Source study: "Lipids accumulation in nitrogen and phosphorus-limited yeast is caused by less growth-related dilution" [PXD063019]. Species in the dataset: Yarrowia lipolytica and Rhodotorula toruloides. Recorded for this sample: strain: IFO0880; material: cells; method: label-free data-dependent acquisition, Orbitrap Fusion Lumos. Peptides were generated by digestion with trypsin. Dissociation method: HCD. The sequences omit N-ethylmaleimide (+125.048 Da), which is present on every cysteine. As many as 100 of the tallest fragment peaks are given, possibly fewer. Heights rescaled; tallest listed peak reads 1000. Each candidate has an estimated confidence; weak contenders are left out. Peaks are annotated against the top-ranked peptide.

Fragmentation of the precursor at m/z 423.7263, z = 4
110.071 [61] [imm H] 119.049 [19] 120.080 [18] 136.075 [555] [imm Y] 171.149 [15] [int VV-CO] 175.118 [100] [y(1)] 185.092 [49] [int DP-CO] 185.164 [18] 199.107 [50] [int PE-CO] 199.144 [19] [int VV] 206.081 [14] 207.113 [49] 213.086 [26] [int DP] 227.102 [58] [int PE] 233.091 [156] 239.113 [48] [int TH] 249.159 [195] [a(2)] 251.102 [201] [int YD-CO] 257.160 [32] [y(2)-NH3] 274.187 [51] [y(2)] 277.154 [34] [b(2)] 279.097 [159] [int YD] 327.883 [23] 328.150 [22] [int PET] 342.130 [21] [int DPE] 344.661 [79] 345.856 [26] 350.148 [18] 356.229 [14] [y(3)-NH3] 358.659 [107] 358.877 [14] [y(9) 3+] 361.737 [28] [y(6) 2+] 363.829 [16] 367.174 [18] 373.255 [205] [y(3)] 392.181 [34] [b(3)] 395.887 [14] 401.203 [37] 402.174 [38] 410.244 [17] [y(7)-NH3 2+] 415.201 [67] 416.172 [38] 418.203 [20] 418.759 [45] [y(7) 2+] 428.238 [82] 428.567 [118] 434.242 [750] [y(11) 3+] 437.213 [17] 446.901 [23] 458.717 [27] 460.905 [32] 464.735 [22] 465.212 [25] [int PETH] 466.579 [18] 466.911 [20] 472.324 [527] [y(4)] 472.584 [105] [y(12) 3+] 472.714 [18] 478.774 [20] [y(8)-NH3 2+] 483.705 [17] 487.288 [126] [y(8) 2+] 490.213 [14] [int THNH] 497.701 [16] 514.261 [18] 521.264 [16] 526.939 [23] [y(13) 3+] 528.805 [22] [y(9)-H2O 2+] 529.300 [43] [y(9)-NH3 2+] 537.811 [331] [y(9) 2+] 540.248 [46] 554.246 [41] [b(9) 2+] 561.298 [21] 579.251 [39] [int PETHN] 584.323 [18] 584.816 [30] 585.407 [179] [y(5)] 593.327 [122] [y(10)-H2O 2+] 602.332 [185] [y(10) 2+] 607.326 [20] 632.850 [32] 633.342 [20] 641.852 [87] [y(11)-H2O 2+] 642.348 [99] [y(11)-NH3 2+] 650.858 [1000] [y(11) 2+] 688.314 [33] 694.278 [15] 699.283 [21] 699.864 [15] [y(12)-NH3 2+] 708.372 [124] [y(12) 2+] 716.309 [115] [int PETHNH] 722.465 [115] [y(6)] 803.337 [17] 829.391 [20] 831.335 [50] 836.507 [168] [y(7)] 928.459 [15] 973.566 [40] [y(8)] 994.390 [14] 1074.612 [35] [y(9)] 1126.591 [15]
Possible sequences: {"IYDPETHNHIVVVR": "very strong"}
Modified residues: none | Elemental formula: C76H118N22O22 | Precursor error: -1.8 ppm | Bonds covered: 13 of 13 | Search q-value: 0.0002